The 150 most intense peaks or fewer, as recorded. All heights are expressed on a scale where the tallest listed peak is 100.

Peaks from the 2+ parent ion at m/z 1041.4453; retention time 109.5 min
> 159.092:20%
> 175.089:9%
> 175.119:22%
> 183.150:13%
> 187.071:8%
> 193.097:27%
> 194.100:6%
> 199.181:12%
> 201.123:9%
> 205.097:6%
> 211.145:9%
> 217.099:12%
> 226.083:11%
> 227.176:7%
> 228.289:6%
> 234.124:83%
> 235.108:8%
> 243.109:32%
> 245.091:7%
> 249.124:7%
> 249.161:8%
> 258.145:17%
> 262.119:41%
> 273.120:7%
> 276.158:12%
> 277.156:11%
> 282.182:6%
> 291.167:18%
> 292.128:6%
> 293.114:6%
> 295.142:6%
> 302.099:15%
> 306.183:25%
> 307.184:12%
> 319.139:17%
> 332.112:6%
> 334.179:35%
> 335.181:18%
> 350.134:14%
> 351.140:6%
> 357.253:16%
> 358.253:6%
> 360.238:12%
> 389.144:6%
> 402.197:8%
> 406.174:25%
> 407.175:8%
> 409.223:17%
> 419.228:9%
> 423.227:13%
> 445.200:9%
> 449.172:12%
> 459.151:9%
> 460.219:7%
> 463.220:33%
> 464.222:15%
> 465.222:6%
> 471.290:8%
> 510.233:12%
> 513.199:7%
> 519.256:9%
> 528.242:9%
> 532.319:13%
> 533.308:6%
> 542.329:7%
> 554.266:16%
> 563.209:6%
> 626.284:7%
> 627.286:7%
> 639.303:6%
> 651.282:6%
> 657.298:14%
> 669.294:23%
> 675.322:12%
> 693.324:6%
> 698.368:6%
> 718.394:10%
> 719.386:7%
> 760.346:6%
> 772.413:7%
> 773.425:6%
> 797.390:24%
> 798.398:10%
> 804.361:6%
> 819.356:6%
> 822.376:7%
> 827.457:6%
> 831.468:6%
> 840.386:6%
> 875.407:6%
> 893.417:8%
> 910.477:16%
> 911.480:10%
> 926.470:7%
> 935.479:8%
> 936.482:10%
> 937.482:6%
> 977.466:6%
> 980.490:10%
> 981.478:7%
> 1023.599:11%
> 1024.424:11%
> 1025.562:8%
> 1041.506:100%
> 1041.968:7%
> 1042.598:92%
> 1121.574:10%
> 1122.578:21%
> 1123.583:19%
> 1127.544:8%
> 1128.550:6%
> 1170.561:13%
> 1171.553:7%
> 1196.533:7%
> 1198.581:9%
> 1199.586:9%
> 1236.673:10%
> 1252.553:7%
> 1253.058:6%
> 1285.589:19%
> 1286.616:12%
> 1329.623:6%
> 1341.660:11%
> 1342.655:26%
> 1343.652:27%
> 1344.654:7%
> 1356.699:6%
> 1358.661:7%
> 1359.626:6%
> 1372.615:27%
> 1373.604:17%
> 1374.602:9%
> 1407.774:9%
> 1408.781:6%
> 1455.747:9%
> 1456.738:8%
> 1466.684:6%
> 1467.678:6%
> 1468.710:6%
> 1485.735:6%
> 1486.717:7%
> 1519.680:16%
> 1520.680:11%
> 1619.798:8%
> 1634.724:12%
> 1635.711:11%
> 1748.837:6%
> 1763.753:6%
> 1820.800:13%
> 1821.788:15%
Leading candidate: NFGEDFSDEMLKDMFEK
Assignment confidence: secure, 99%
PTMs: none
Chemical formula: C91H132N20O32S2
Mass error: +0.1 ppm
Matched intensity: 26%
Bonds covered: 13 of 16
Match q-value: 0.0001
Order taken from the database: N1-F2, E9-M10, E16-K17
Ion assignments: a2+ at 234.124 | b2-NH3+ at 245.091 | y2-H2O+ at 258.145 | b2+ at 262.119 | y2+ at 276.158 | internal GED at 302.099 | b3+ at 319.139 | internal SDE at 332.112 | internal DFS at 350.134 | internal DFS iso1 at 351.140 | y3+ at 423.227 | internal FGED at 449.172 | y4+ at 554.266 | b5+ at 563.209 | y5-H2O+ at 651.282 | y5+ at 669.294 | y12++ at 760.346 | y6+ at 797.390 | y6+ iso1 at 798.398 | y7+ at 910.477 | y7+ iso1 at 911.480 | y9+ at 1170.561 | y10+ at 1285.589 | y11+ at 1372.615 | y12+ at 1519.680 | y12+ iso1 at 1520.680 | y13+ at 1634.724 | y14+ at 1763.753 | y15+ at 1820.800 | y15+ iso1 at 1821.788

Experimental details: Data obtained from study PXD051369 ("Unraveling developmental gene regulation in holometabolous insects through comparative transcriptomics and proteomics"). Sample organism: Bombyx mori. Conditions of this sample: material: whole animal; time: egg, freshly laid (white); stage: egg. The peptides result from digestion with trypsin. MS instrument: Orbitrap Exploris 480 | fragmentation: HCD.